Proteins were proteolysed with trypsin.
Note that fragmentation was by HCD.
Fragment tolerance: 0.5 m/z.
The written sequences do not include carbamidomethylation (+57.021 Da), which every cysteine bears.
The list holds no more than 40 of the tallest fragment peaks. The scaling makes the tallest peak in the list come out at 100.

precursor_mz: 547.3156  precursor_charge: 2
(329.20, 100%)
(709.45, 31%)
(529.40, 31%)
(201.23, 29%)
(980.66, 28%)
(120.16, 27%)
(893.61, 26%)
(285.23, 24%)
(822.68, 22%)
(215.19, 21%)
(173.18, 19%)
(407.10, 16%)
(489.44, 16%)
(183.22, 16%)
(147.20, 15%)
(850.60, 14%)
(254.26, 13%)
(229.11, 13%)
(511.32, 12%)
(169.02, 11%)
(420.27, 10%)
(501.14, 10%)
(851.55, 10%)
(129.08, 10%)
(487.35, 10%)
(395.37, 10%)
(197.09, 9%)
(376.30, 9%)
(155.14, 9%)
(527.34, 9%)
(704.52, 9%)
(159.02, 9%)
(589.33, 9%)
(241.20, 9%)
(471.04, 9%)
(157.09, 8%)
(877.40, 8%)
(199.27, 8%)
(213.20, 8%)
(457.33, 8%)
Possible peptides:
1. LSALSQVFTK 99%
Calculated monoisotopic mass: 1092.6179 Da; Share of listed intensity explained: 35%; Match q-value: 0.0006; Neutral mass: 1092.617 Da
Matched peaks:
120.16  imm(F)
147.20  y1
173.18  a2
183.22  b2-H2O
201.23  b2
254.26  b3-H2O
395.37  y3
709.45  y6
822.68  y7
893.61  y8
980.66  y9